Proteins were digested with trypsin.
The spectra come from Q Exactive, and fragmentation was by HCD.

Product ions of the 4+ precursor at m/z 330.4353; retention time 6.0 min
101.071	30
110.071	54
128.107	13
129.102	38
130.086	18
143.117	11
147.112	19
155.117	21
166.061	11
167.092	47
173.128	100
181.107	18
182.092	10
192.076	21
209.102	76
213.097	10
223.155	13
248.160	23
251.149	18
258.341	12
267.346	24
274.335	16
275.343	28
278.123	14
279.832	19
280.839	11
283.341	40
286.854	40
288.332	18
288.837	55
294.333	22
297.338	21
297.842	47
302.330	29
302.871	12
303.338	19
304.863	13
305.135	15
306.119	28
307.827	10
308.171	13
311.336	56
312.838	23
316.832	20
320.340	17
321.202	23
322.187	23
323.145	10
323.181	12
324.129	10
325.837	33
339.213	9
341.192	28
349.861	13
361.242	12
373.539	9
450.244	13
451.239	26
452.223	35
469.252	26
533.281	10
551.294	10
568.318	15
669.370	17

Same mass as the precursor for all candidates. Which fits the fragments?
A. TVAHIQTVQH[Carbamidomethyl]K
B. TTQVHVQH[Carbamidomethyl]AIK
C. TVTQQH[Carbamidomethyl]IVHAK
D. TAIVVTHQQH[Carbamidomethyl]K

Answer: A

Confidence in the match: 0.90
Peak assignments:
147.112,y1+
341.192,y2+
469.252,y3+
568.318,y4+
669.370,y5+
349.861,y8+++
373.539,y9+++
129.102,y1-H2O+
130.086,y1-NH3+
323.181,y2-H2O+
451.239,y3-H2O+
452.223,y3-NH3+
551.294,y4-NH3+
173.128,a2+
308.171,int VAH
322.187,int AHI
450.244,int AHIQ
101.071,Q immonium
110.071,H immonium